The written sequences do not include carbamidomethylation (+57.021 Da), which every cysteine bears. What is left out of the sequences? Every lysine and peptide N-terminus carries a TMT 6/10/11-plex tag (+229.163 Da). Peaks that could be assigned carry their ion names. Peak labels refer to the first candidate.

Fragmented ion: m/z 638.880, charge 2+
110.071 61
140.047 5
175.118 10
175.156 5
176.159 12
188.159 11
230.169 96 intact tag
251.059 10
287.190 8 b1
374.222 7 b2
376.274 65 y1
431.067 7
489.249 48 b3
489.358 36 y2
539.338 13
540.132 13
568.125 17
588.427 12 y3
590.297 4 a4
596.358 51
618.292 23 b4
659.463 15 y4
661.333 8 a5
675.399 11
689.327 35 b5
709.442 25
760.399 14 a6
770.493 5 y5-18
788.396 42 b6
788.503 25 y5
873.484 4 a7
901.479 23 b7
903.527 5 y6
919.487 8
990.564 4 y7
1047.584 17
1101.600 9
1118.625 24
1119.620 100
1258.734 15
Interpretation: GSDEAVLK
Estimated probability: 0.99
Share of listed intensity explained: 53%
Bond coverage: 7 of 7
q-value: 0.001
Protein match: Small ribosomal subunit protein uS10m (NEMVEDRAFT_v1g137996, A7SYK3)
Position in protein: 15-22
Species: Nematostella vectensis
Observed mass: 1275.745 Da
Residues whose order the peaks leave open: none

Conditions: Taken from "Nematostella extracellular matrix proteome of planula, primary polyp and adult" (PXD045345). Taxonomy: Nematostella vectensis. Experimental condition: material: decellularized mesoglea (extracellular matrix). The peptides result from digestion with trypsin. Recorded on Q Exactive.